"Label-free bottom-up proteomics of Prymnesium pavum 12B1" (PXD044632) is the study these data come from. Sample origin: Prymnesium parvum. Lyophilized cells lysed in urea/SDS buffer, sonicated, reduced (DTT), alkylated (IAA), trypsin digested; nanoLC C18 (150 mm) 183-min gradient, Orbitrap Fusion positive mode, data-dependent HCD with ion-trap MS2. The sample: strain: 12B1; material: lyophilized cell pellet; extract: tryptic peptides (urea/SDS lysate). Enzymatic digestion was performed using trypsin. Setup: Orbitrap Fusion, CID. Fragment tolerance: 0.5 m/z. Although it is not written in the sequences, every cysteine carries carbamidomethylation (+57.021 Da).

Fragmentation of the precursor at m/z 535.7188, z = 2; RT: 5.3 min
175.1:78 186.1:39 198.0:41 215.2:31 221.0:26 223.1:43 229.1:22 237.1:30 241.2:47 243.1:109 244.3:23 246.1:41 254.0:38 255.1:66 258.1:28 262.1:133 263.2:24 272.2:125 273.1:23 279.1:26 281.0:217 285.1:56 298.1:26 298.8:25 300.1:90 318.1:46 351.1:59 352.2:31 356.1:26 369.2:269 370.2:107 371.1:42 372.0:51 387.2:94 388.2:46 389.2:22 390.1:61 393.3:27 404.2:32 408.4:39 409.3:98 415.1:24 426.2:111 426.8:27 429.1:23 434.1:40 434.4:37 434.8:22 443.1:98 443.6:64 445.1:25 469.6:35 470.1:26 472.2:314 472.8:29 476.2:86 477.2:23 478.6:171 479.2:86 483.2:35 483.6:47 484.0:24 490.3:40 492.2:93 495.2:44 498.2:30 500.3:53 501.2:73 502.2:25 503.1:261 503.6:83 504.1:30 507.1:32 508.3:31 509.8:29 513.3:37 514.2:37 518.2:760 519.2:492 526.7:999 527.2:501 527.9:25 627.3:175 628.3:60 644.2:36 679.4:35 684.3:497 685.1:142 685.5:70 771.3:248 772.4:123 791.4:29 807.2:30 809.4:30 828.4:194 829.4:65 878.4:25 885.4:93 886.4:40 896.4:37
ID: GGAGGSGSMM[Oxidation]SR
Confidence: more likely than not, 75%
Not ruled out: GGAGGSGSM[Oxidation]MSR (less likely, 25%)
Localization is not certain.
Species: Prymnesium parvum
Annotation, assuming the first: y1 = 175.1 | y2 = 262.1 | y3 = 409.3 | y5 = 627.3 | y6 = 684.3 | y7 = 771.3 | y8 = 828.4 | y9 = 885.4 | y9^2 = 443.1 | b3 = 186.1 | b4 = 243.1 | b5 = 300.1 | b6 = 387.2 | b10 = 809.4 | b11 = 896.4 | b6-18 = 369.2 | b7-18 = 426.2 | b8-18 = 513.3 | b10-18 = 791.4 | b11-18 = 878.4 | a4 = 215.2 | a5 = 272.2 | p-18^2 = 526.7 | y5 13C = 628.3 | y6 13C = 685.1 | y7 13C = 772.4 | y8 13C = 829.4 | y9 13C = 886.4